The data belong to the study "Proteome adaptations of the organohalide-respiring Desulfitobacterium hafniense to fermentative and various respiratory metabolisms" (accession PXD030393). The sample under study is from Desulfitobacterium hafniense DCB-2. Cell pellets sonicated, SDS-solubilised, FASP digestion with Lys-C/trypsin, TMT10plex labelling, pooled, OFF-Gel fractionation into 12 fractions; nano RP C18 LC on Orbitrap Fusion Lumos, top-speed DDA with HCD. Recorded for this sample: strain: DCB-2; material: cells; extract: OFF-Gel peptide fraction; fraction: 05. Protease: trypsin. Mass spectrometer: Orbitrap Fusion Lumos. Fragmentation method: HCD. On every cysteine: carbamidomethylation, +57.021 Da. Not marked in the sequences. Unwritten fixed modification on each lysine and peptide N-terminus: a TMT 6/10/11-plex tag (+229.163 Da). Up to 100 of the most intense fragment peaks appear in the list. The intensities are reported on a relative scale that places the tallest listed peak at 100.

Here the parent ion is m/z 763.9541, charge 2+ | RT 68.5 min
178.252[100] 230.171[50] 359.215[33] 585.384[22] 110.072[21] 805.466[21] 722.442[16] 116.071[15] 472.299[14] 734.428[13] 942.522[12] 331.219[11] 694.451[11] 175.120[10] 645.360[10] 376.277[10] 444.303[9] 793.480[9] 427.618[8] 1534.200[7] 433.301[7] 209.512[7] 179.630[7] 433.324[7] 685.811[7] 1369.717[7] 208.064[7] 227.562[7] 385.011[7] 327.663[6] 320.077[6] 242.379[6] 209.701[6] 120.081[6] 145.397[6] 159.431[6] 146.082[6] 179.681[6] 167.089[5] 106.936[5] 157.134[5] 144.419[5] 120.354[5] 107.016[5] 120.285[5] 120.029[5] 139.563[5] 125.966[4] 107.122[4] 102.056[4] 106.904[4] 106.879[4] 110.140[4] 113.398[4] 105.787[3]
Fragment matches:
376.277 y1
433.301 y2
734.428 y5
805.466 y6
942.522 y7
359.215 b1
472.299 b2
585.384 b3
722.442 b4
793.480 b5
331.219 a1
444.303 a2
694.451 a4
102.056 imm. E
110.072 imm. H
230.171 tag ion
Top candidate: EILHAAETGK - 0.99
Elemental formula: C62[13C]8H117N15[15N]2O20
Monoisotopic mass: 1525.8870 Da
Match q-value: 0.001
Protein: Glycoside hydrolase family 3 domain protein (Dhaf_1089, B8FZS5)
Protein positions: 366-375
Species: Desulfitobacterium hafniense
Residues whose order the peaks leave open: A6-T8